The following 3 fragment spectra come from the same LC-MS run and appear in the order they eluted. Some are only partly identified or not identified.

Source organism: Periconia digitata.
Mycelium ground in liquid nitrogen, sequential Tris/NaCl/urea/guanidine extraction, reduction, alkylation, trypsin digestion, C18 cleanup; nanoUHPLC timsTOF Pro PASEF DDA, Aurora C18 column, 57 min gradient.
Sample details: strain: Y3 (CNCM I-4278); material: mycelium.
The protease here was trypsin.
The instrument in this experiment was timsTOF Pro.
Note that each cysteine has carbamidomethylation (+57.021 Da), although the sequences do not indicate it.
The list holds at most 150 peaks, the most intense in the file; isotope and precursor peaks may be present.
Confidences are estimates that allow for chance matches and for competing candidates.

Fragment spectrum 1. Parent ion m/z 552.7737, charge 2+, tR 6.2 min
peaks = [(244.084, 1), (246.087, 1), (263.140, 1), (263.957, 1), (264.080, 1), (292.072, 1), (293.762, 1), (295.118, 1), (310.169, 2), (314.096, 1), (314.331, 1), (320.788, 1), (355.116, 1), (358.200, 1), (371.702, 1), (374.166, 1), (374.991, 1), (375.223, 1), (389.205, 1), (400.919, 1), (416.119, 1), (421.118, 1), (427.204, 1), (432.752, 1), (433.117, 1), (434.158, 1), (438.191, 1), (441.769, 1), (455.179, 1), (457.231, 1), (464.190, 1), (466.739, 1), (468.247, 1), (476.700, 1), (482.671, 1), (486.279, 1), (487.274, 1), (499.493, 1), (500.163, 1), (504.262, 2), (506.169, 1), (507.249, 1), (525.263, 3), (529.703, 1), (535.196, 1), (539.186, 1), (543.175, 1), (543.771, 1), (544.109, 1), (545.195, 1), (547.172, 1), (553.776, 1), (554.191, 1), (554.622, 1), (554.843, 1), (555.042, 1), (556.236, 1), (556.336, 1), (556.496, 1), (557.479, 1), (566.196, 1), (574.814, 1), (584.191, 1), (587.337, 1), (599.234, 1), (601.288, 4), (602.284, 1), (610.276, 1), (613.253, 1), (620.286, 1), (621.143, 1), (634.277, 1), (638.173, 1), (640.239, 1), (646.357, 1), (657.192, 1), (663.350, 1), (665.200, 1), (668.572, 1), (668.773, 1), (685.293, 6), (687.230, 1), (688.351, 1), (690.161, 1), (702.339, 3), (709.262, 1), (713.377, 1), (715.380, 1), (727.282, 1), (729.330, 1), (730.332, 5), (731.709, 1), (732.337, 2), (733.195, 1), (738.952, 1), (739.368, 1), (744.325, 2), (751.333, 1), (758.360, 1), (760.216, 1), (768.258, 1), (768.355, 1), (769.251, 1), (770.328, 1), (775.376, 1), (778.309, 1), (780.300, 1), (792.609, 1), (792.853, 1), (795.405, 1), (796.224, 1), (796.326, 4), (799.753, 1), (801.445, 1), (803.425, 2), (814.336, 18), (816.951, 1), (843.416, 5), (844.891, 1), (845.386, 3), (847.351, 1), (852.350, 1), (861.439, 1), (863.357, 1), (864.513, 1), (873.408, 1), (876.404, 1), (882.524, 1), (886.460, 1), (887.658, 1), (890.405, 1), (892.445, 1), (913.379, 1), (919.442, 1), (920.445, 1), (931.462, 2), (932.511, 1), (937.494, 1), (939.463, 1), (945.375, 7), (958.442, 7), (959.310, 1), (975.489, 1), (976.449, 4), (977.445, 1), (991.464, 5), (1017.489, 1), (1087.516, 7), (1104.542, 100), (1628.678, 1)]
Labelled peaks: 375.22 is y3, 504.26 is y4, 991.46 is y8, 601.29 is b5, 730.33 is b6, 843.42 is b7, 958.44 is b8, 758.36 is y6-17, 702.34 is a6, 543.77 is precursor-18(2+), 1104.54 is precursor
Peptide: ITDRDELDK
Probability correct: 90%
Intensity explained: 51%; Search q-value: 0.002
Apparently also in the isolation window: CMECGSAYK [z=2] - 421.12 is b3, 525.26 is y5, 638.17 is b5, 685.29 is y6, 814.34 is y7, 945.38 is y8

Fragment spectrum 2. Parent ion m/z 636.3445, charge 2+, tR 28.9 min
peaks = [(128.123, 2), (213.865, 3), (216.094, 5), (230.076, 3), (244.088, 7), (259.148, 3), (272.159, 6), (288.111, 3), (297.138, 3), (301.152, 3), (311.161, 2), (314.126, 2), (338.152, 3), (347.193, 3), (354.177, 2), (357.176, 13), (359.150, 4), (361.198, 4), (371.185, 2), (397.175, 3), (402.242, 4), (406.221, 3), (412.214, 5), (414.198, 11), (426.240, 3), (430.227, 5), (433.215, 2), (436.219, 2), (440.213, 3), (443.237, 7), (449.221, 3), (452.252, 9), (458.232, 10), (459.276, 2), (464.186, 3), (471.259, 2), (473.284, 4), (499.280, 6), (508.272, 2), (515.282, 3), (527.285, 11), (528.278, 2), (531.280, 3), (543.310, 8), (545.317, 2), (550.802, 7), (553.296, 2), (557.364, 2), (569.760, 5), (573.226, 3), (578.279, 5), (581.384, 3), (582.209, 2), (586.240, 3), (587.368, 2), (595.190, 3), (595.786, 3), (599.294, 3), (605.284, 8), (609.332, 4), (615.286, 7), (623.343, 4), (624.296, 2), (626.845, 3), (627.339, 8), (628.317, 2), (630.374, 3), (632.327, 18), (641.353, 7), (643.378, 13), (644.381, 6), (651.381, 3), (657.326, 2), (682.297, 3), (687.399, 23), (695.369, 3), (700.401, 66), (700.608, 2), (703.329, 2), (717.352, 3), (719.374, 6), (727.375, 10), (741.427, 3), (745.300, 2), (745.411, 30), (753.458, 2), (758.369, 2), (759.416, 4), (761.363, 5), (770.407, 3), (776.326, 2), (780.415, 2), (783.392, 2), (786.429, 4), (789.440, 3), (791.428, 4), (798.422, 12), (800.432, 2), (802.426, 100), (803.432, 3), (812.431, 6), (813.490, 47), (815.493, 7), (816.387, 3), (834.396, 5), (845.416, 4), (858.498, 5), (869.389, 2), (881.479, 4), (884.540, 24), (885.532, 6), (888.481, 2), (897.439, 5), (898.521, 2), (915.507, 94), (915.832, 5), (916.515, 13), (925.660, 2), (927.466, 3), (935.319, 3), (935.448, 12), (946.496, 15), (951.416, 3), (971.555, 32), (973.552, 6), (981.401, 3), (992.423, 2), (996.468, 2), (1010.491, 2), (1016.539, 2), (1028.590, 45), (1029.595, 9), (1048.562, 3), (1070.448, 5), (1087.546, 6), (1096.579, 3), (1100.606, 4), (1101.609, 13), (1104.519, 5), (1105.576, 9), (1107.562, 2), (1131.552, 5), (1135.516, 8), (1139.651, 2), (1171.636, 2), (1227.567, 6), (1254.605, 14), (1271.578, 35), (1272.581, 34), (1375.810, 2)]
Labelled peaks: 347.19 is y3, 630.37 is y6, 687.40 is y7, 802.43 is y8, 915.51 is y9, 1028.59 is y10, 244.09 is b2, 357.18 is b3, 812.43 is b8, 452.25 is b4-18, 624.30 is b6-18, 682.30 is b7-17, 1107.56 is b11-18, 216.09 is a2, 627.34 is precursor-18(2+), 230.08 is DGG internal, 803.43 is y8 13C, 916.52 is y9 13C, 1029.60 is y10 13C
Peptide: DQIIDGGIIAEK
Probability correct: 75%

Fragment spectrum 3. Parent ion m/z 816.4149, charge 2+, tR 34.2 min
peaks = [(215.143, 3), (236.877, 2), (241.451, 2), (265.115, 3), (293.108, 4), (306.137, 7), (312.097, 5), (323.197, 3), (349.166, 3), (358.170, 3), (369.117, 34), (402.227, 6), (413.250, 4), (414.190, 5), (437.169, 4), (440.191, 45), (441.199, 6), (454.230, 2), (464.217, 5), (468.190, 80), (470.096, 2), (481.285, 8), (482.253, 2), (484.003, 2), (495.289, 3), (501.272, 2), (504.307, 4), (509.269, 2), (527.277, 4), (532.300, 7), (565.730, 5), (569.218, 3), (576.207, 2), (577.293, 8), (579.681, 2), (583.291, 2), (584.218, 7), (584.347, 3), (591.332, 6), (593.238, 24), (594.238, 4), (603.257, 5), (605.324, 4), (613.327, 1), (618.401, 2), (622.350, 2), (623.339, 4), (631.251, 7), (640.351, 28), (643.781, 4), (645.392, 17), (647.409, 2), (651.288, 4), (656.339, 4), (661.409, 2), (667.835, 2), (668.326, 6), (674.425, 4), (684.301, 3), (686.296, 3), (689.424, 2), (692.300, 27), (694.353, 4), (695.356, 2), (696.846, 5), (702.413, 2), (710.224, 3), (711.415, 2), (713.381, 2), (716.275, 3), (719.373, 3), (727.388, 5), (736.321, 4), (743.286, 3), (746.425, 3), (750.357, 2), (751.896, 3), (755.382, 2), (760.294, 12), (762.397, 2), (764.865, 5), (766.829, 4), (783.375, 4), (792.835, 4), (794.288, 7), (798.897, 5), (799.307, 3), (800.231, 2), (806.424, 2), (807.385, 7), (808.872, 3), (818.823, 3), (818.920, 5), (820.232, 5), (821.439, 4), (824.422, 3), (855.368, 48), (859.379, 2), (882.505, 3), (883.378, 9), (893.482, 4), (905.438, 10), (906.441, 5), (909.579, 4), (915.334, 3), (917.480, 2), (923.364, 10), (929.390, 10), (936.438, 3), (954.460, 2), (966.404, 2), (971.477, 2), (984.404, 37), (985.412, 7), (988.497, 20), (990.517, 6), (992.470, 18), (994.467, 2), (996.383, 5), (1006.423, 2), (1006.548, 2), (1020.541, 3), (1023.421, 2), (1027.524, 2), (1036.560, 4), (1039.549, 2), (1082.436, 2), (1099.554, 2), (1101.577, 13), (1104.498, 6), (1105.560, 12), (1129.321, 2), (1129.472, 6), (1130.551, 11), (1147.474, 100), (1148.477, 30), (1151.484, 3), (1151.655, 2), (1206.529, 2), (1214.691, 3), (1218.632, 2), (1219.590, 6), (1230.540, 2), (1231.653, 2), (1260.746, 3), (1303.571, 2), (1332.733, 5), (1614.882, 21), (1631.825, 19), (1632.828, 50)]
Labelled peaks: no assignments
Peptide: unidentified